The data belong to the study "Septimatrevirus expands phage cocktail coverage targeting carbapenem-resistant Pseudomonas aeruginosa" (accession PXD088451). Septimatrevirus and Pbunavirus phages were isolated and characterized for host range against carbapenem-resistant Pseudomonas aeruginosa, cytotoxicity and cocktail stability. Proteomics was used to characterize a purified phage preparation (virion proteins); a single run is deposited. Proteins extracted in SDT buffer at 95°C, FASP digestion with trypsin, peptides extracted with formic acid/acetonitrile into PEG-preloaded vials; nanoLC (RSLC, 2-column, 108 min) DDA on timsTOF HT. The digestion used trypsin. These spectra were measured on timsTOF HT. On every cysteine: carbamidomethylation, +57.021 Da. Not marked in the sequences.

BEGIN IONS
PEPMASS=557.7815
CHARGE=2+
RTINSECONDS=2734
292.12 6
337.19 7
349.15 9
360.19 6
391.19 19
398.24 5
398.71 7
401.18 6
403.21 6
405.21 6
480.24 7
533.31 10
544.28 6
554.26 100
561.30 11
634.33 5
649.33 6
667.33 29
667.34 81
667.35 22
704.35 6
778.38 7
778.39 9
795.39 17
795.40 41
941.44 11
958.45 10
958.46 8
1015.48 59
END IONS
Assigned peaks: 391.19 [y3 +ESR], 554.26 [y4 +Y], 667.34 [y5 +L], 795.40 [y6 +Q], 958.46 [y7 +Y], 1015.48 [y8 +G], 561.30 [b5], 649.33 [y5-H2O], 778.38 [y6-NH3], 941.44 [y7-NH3], 544.28 [b5-NH3], 533.31 [a5], 349.15 [internal GYQ], 405.21 [internal YQL]
Top candidate: VGYQLYESR
Estimated confidence: firm, 99%
Modified residues: none; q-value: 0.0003; Neutral mass: 1113.548 Da; Order not fixed by the main ion series: E7-R9